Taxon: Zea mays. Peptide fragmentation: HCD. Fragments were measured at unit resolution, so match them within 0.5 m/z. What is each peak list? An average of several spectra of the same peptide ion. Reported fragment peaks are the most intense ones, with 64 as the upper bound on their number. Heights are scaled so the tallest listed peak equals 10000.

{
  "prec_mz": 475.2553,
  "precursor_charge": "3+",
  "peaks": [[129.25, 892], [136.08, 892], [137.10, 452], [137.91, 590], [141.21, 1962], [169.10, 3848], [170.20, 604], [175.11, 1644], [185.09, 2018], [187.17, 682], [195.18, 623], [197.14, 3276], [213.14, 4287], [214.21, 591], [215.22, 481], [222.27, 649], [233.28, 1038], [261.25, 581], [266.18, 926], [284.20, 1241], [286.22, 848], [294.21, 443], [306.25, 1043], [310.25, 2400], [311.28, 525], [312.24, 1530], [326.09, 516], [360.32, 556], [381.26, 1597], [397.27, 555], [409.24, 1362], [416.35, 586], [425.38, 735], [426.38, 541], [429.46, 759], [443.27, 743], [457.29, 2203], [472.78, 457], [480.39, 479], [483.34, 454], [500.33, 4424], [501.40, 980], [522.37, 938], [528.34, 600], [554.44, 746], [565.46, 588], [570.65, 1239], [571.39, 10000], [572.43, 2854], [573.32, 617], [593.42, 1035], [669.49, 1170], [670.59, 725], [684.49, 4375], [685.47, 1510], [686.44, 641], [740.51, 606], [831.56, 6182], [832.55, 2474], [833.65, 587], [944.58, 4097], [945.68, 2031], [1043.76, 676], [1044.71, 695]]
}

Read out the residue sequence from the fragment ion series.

Neutral mass 1422.744 Da (precursor m/z 475.2553, 3+).

y series, read from the C-terminus, beginning at water plus a proton (19.018):
y1 175.11: +156.09 = R
y2 306.25: +131.14 = M
y3 443.27: +137.02 = H
y4 500.33: +57.06 = G
y5 571.39: +71.06 = A
y6 684.49: +113.10 = L/I
y7 831.56: +147.07 = F
y8 944.58: +113.02 = L/I
y9 1043.76: +99.18 = V
From the end of the y ladder to the whole peptide (MH+): 379.99 = a stretch that the mass alone does not identify

b series, read from the N-terminus, beginning at a proton (1.007):
b2 169.10: +168.09 = maybe A + P; order not shown
b3 284.20: +115.10 = D
b4 381.26: +97.06 = P
b5 480.39: +99.13 = V
b6 593.42: +113.03 = L/I
b7 740.51: +147.09 = F

Reading, N- to C-terminus: {168.09}DPVLFLAGHMR (unresolved stretches are given as masses). Each L may be isoleucine.

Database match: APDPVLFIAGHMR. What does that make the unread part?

- AP: calculated 168.090, observed 168.09
Whole peptide: calculated 1422.744 Da, measured 1422.744.

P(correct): 99%
Ion assignments:
- 175.11: y1
- 306.25: y2
- 443.27: y3
- 222.27: y3(2+)
- 500.33: y4
- 571.39: y5
- 286.22: y5(2+)
- 684.49: y6
- 831.56: y7
- 416.35: y7(2+)
- 944.58: y8
- 472.78: y8(2+)
- 1043.76: y9
- 522.37: y9(2+)
- 169.10: b2
- 284.20: b3
- 381.26: b4
- 480.39: b5
- 593.42: b6
- 740.51: b7
- 425.38: y3-H2O
- 266.18: b3-H2O
- 141.21: a2
- 501.40: y4 isotope
- 572.43: y5 isotope
- 685.47: y6 isotope
- 832.55: y7 isotope
- 945.68: y8 isotope